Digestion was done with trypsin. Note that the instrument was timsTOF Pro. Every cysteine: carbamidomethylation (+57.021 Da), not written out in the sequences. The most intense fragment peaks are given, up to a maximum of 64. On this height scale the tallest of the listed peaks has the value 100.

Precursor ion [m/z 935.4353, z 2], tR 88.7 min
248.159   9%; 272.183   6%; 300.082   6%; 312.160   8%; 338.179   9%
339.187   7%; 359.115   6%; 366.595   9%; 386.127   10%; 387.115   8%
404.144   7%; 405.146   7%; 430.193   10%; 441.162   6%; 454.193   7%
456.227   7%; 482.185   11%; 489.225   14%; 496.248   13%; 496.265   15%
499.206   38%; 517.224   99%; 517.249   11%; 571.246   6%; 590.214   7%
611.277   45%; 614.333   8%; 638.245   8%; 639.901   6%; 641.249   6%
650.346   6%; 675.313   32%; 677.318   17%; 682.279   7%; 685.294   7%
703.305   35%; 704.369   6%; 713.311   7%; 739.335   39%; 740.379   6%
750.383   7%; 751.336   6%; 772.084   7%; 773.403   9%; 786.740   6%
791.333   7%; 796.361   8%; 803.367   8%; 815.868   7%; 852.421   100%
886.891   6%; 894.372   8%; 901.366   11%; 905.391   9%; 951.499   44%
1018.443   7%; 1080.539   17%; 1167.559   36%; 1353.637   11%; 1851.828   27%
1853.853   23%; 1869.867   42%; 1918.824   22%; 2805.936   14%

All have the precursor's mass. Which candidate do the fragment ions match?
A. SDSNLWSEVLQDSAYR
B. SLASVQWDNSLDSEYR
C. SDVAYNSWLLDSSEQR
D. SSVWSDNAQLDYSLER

A, peptide SDSNLWSEVLQDSAYR. Matched fragment ions of the b and y series: 14 for A, 1 for B, 0 for C and 0 for D.

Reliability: almost certain
Peak assignments: y2 (338.179); b4-H2O (386.127); b4-NH3 (387.115); b4 (404.144); internal DSNL (430.193); a5 (489.225); y4 (496.248); b5-H2O (499.206); b5 (517.224); y5 (611.277); y11(2+) (677.318); b6-H2O (685.294); b6 (703.305); y6 (739.335); y7 (852.421); b8-H2O (901.366); y8 (951.499); b9 (1018.443); y9 (1080.539); y10 (1167.559); y11 (1353.637); precursor (1869.867)